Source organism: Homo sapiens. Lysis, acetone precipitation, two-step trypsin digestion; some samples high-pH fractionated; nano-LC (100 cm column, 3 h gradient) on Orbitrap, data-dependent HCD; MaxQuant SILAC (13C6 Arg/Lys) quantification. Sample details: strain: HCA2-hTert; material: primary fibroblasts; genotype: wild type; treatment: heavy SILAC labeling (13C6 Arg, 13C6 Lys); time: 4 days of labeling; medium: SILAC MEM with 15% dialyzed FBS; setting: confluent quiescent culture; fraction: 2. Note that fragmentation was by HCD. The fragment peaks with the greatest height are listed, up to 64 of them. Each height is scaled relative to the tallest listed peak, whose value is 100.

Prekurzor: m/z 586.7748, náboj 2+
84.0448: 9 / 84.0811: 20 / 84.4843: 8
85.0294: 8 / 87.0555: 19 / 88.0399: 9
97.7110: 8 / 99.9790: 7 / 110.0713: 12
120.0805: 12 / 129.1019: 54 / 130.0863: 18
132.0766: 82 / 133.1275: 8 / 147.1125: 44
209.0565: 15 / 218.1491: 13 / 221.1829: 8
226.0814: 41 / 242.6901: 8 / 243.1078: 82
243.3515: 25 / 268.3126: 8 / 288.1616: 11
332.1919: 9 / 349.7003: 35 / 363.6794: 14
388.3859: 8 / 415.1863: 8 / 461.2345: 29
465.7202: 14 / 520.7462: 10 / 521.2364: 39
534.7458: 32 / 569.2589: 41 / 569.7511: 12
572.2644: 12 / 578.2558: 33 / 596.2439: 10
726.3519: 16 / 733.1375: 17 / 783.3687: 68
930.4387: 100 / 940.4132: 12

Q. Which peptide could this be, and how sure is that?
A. NQFGHQENAK (confidence 99%)

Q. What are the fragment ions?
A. 84.0448 immonium E-H2O, 84.0811 immonium K-NH3, 87.0555 a1, 110.0713 immonium H, 120.0805 immonium F, 129.1019 y1-H2O, 130.0863 y1-NH3, 147.1125 y1, 218.1491 y2, 226.0814 b2-NH3, 243.1078 b2, 332.1919 y3, 363.6794 y6^2, 461.2345 y4, 465.7202 y8^2, 520.7462 y9-H2O^2, 521.2364 y9-NH3^2, 572.2644 y5-NH3, 578.2558 precursor-NH3^2, 726.3519 y6, 783.3687 y7, 930.4387 y8

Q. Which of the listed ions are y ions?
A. y1, y2, y3, y4, y6, y7 and y8.

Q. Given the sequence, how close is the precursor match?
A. From the calculated m/z, 586.7758, an error of -1.7 ppm follows.

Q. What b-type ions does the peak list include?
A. b2.

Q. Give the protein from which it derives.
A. Glutathione peroxidase 1 (GPX1, P07203), residues 79 to 88.